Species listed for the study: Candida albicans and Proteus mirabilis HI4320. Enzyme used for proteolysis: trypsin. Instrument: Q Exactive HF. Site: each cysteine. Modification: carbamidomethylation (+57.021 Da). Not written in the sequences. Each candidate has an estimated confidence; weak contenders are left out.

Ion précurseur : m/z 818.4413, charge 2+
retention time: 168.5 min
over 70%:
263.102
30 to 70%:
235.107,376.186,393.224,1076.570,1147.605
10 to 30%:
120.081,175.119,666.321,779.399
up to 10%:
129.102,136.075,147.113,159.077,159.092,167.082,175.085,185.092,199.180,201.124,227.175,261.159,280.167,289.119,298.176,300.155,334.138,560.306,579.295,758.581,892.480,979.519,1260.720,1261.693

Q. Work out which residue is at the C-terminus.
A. R, that is, arginine.

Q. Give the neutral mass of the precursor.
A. The m/z less the proton mass (1.00728), all multiplied by 2, is 1634.868 Da.

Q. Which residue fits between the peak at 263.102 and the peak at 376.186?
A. Taking the difference yields 113.084, in agreement with leucine or isoleucine (L/I), residue mass 113.084.

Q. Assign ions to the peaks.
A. 175.119 = y(1); 393.224 = y(3); 666.321 = y(6); 779.399 = y(7); 892.480 = y(8); 979.519 = y(9); 1076.570 = y(10); 1147.605 = y(11); 263.102 = b(2); 376.186 = b(3); 560.306 = b(5); 235.107 = a(2); 159.077 = int SA; 167.082 = int PS-H2O; 185.092 = int PS; 199.180 = int LI-CO; 201.124 = int SI; 227.175 = int LI; 261.159 = int FL; 280.167 = int PSI-H2O; 298.176 = int PSI; 334.138 = int ADF; 120.081 = imm(F)

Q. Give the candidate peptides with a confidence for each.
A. DFLIAPSILSADFAR (prob. 0.99)

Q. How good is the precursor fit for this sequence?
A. m/z calculated: 818.4407. Resulting error: +0.8 ppm.